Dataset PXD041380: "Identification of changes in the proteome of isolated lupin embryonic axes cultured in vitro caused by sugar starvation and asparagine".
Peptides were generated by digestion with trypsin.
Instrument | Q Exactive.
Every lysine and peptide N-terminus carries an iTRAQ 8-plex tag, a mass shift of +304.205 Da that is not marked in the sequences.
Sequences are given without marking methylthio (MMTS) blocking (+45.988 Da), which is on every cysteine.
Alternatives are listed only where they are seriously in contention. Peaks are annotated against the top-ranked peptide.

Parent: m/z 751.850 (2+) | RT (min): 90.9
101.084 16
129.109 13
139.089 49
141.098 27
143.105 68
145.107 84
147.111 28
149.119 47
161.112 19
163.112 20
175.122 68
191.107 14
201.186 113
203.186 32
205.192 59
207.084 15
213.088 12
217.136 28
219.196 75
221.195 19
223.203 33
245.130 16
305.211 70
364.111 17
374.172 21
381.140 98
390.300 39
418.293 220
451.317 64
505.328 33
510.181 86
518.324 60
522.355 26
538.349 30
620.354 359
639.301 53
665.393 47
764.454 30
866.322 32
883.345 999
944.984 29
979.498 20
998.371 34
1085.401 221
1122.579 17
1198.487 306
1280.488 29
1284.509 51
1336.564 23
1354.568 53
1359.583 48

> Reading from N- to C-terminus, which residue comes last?
R (arginine).

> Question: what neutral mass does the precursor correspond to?
Neutral mass: 1501.685 Da; formula: (m/z − 1.00728) × 2.

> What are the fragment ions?
y(1) = 175.12; y(3) = 381.14; y(4) = 510.18; y(7) = 883.35; y(8) = 998.37; y(9) = 1085.40; b(1) = 418.29; b(2) = 505.33; b(3) = 620.35; b(7) = 1122.58; y(3)-NH3 = 364.11; y(7)-NH3 = 866.32; a(1) = 390.30; int(DP) = 213.09; int(PF-CO) = 217.14; int(PF) = 245.13; int(PFE) = 374.17; intact tag = 305.21

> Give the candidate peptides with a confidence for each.
ISDPFEEGCR, confident

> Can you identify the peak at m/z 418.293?
The ion observed at m/z 418.293 is b(1). It represents the first residue (I), charge 1+.

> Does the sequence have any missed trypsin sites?
No.